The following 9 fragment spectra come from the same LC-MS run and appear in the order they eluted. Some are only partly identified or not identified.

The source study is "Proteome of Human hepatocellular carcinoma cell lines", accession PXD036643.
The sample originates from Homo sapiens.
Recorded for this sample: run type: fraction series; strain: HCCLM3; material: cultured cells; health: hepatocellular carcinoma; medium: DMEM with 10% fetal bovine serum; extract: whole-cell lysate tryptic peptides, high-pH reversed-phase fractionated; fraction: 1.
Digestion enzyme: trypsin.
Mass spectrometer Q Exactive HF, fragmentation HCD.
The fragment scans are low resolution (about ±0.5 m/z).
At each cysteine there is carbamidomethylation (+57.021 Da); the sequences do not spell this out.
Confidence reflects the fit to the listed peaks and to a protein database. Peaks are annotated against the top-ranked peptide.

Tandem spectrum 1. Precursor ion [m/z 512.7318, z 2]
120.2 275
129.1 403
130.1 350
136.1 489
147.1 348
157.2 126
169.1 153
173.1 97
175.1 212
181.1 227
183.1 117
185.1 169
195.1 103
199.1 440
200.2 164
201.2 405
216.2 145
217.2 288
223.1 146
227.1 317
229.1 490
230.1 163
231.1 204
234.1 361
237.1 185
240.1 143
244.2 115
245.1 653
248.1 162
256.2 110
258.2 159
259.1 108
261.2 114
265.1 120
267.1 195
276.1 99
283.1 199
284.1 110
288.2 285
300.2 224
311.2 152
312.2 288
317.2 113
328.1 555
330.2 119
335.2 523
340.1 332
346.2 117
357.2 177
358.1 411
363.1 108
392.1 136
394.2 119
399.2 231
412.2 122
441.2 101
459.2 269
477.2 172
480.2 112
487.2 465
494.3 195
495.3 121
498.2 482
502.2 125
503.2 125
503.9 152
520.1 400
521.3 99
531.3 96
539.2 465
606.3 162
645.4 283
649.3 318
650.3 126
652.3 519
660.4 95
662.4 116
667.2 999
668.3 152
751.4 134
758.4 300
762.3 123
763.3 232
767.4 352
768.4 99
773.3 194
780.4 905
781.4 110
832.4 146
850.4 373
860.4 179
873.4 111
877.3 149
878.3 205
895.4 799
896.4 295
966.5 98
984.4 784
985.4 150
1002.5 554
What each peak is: -
Top hit: not identified

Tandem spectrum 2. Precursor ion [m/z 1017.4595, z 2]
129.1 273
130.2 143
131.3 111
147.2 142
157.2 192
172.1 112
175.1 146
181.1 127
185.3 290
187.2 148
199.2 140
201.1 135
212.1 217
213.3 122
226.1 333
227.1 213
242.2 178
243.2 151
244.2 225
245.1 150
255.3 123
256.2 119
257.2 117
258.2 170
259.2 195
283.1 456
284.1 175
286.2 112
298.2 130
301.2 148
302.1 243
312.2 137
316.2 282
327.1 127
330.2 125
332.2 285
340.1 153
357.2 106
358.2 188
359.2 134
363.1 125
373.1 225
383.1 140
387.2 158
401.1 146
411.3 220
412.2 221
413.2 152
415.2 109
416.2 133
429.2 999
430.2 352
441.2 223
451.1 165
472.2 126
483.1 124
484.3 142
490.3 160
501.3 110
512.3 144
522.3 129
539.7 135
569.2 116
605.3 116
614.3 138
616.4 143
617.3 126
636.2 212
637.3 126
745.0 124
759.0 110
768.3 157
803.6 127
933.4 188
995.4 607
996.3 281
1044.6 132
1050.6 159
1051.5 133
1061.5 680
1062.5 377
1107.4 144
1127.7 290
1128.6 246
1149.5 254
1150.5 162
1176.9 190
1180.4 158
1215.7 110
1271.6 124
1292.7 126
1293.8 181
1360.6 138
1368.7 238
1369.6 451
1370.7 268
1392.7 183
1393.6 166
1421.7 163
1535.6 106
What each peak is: 147.2 is y_1 +K, 332.2 is y_3 +GQ, 614.3 is y_6 +GQP, 1061.5 is y_11, 803.6 is y_16(2+), 185.3 is b_2 +LA, 1127.7 is b_11, 129.1 is y_1-18, 258.2 is y_2-17, 157.2 is a_2, 286.2 is a_3, 401.1 is a_4, 472.2 is a_5, 411.3 is b_4-18 or y_4-18, 412.2 is y_4-17 or b_4-17, 429.2 is y_4 or b_4, 1062.5 is y_11+i, 1128.6 is b_11+i
Top hit: LAEDAPNFDGPAAEGQPGQK + a sodium ion in place of a proton (+21.982 Da) (site open)
Estimated confidence: about even

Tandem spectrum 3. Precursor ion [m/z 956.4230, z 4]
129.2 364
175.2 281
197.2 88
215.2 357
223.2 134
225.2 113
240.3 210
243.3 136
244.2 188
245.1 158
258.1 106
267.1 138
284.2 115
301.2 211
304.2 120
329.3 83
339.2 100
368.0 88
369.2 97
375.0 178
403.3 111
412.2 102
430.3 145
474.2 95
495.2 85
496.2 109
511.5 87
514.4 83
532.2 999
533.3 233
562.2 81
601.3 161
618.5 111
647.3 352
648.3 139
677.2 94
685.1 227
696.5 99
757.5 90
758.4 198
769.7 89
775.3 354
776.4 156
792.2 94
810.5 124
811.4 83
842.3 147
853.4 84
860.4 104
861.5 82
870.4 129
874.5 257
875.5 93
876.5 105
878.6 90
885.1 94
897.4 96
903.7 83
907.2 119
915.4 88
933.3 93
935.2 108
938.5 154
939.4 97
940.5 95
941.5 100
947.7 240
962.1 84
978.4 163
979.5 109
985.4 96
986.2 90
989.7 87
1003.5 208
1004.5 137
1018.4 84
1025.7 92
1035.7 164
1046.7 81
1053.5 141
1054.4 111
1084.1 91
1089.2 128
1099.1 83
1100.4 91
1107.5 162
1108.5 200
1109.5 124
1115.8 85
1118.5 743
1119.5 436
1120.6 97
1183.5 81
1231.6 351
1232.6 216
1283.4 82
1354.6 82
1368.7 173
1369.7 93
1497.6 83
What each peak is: 175.2 is y_1 +R, 403.3 is y_3 +ID, 532.2 is y_4 +E, 647.3 is y_5 +N[Deamidated], 775.3 is y_6 +Q, 874.5 is y_7 +V, 1003.5 is y_8 +E, 1118.5 is y_9 +D, 1231.6 is y_10 +I, 1368.7 is y_11 +H, 1497.6 is y_12 +E, 1053.5 is b_10, 1283.4 is b_12 +ET, 985.4 is y_8-18, 215.2 is a_2, 533.3 is y_4+i, 648.3 is y_5+i, 776.4 is y_6+i, 875.5 is y_7+i, 1004.5 is y_8+i, 1054.4 is b_10+i, 1119.5 is y_9+i, 1232.6 is y_10+i, 1369.7 is y_11+i
Top hit: ELNSNHDGADETSEKEQQEAIEHIDEVQN[Deamidated]EIDR
Estimated confidence: almost certain
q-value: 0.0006; Order taken from the database: E1-D10, E11-T12, S13-I21, I31-D32

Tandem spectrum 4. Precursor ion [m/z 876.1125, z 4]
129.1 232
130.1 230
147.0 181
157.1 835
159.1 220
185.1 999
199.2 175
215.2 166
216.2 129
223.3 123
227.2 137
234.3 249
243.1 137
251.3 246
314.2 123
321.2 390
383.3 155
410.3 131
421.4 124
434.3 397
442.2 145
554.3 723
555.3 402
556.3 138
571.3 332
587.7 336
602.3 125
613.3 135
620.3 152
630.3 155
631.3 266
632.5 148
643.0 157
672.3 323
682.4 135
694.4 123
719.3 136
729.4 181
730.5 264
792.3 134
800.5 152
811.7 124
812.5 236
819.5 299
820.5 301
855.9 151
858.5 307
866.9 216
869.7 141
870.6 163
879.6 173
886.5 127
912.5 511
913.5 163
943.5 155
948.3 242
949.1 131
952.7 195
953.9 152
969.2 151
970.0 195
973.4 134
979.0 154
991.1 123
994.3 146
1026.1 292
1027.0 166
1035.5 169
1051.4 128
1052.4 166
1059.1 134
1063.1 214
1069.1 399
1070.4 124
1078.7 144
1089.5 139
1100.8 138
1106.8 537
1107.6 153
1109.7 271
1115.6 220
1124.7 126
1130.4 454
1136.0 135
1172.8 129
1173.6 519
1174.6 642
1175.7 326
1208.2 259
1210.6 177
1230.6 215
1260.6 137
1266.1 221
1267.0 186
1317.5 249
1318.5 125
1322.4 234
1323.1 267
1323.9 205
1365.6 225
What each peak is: 147.0 is y_1 +K, 234.3 is y_2 +S, 321.2 is y_3 +S, 434.3 is y_4 +L, 571.3 is y_5 +H, 672.3 is y_6 +T, 858.5 is y_7 +W, 973.4 is y_8 +D, 602.3 is y_10(2+) +DD, 1260.6 is y_11 +G, 1317.5 is y_12 +G, 1210.6 is y_21(2+), 1069.1 is y_28(3+), 1106.8 is y_29(3+) +L, 1130.4 is y_30(3+) +A, 185.1 is b_2 +IA, 800.5 is b_14(2+), 912.5 is b_16(2+) +SD[Cation:Na], 129.1 is y_1-18, 157.1 is a_2, 554.3 is y_5-17 or y_15-18(3+), 159.1 is imm W, 1318.5 is y_12+i
Top hit: IALESEGRPEEQMESDNCSGGDDDWTHLSSK and a sodium ion in place of a proton (+21.982 Da), position not fixed by the fragments
Estimated confidence: highly likely

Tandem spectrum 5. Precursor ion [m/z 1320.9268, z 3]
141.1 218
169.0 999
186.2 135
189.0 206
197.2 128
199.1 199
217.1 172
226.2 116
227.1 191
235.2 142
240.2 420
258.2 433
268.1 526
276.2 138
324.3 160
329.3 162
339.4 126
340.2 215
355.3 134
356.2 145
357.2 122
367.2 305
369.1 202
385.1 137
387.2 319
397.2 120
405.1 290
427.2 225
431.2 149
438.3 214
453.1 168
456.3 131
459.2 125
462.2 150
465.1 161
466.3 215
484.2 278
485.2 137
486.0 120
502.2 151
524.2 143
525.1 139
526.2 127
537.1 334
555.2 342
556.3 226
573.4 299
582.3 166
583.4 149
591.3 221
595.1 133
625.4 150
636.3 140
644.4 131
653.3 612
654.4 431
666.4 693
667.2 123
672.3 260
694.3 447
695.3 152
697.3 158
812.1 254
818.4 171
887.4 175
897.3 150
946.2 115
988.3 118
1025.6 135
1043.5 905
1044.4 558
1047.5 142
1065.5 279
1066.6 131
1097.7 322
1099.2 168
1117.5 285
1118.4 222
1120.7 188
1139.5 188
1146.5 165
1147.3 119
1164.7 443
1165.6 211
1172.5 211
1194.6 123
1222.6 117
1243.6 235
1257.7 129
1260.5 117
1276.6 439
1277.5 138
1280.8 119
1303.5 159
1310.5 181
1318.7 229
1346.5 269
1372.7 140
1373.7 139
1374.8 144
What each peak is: 462.2 is y_4, 591.3 is y_5 +E, 818.4 is y_7 +NI, 1043.5 is y_9 +PQ, 1172.5 is y_10 +E, 1243.6 is y_11 +A, 189.0 is b_2 +ST, 276.2 is b_3 +S, 405.1 is b_4 +E, 502.2 is b_5 +P, 672.3 is b_7 +AV, 1146.5 is b_11, 1346.5 is b_13 +AE, 387.2 is b_4-18, 484.2 is b_5-18, 555.2 is b_6-18, 1372.7 is y_24(2+) or y_12, 1044.4 is y_9+i, 1147.3 is b_11+i
Top hit: STSEPAVPPEEAEPHTEPEEQVPVEAEPQNIEDEAK and a sodium ion in place of a proton (+21.982 Da), position not fixed by the fragments
Estimated confidence: about even

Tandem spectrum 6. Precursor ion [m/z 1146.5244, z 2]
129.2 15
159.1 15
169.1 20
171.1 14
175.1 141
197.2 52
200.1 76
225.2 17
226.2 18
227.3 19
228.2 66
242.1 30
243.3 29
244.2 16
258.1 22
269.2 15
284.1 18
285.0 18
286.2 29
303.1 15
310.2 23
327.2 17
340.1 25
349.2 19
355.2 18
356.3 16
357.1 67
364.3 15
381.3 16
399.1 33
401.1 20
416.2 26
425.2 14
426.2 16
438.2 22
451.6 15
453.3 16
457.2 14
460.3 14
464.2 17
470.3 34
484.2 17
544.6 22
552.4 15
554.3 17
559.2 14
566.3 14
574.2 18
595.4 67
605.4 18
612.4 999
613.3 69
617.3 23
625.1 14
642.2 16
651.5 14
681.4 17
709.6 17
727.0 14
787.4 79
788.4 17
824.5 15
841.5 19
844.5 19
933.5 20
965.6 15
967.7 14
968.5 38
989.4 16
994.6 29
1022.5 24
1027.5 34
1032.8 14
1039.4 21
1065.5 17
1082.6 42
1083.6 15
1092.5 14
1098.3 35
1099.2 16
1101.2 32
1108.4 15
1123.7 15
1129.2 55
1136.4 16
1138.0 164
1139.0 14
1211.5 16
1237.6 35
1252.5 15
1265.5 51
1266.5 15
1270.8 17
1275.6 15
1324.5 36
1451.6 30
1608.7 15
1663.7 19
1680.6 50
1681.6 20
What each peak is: -
Top hit: not identified

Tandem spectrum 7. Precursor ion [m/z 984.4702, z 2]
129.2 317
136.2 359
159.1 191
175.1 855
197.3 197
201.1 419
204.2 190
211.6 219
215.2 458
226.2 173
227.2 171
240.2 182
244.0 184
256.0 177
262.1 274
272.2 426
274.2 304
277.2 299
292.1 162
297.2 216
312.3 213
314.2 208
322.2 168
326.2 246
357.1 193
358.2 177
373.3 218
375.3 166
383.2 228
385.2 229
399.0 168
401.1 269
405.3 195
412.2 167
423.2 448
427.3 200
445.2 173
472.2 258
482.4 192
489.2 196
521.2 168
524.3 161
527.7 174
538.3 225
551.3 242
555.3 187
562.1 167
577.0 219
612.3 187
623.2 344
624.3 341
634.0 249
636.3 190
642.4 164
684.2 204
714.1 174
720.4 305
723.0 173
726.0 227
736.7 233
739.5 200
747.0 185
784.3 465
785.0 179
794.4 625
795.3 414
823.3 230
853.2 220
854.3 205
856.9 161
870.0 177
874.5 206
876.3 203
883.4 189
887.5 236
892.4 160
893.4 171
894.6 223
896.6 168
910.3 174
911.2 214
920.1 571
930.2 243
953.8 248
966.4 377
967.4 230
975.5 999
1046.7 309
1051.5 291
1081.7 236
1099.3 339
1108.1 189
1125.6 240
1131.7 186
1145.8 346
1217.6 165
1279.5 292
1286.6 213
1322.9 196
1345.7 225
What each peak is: 175.1 is y_1 +R, 1046.7 is y_9, 1145.8 is y_10 +V, 784.3 is y_14(2+), 920.1 is y_17(2+) +AAE, 201.1 is b_2 +EA, 272.2 is b_3 +A, 401.1 is b_4 +E, 472.2 is b_5 +A, 823.3 is b_8 +E[Cation:Na]AE, 1217.6 is b_12, 383.2 is b_4-18, 373.3 is a_4, 623.2 is b_6 or y_5, 1345.7 is y_12 or b_13, 975.5 is precursor-18(2+), 136.2 is imm Y
Top hit: EAAEAEAEVPVVQYVGER with a sodium ion in place of a proton (+21.982 Da) (unlocalised)
Estimated confidence: highly likely

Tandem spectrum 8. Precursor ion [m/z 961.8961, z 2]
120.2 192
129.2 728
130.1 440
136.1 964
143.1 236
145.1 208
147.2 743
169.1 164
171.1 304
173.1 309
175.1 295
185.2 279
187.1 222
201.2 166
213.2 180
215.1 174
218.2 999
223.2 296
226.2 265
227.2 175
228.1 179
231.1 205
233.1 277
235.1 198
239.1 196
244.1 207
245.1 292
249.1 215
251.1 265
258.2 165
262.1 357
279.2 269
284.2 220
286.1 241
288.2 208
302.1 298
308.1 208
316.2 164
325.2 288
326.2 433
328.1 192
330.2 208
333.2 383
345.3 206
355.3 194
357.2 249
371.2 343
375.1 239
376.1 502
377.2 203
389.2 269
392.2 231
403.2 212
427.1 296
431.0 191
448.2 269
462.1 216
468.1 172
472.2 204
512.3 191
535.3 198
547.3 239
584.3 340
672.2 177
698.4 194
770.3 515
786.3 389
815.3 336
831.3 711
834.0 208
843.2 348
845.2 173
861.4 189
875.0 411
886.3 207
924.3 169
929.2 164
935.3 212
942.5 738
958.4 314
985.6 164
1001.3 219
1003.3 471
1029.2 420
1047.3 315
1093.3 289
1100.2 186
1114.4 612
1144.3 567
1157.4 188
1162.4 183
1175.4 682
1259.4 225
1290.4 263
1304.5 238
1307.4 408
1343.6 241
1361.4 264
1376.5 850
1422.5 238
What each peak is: 147.2 is y_1 +K, 218.2 is y_2 +A, 333.2 is y_3 +D, 448.2 is y_4 +D, 547.3 is y_5 +V, 1175.4 is y_11, 1290.4 is y_12 +D, 1361.4 is y_13 +A, 171.1 is b_2 +LG, 284.2 is b_3 +I, 942.5 is b_9, 1114.4 is b_11 +GD, 1376.5 is b_13 +FD, 129.2 is y_1-18, 201.2 is y_2-17, 316.2 is y_3-17, 143.1 is a_2, 924.3 is y_8 or b_9-18, 120.2 is imm F, 136.1 is imm Y
Top hit: LGIYDADGDGDFDVDDAK plus a sodium ion in place of a proton (+21.982 Da), site not determined
Estimated confidence: highly likely

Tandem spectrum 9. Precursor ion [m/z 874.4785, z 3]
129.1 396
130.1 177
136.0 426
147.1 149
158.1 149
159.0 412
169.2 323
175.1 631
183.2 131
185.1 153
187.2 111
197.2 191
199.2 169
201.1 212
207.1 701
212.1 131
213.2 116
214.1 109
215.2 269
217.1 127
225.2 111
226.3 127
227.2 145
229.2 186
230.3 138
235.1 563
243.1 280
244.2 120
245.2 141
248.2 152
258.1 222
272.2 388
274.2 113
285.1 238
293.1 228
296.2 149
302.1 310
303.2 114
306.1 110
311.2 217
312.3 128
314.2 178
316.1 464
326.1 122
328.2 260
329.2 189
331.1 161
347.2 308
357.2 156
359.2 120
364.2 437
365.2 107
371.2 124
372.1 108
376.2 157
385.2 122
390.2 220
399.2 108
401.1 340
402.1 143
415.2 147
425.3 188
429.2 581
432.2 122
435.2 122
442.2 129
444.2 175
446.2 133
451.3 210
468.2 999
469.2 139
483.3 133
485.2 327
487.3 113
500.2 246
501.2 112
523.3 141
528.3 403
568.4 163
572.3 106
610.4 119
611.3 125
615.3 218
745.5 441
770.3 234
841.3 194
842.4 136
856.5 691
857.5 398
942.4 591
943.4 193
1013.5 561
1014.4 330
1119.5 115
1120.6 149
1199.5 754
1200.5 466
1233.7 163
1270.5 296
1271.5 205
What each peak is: -
Top hit: no confident match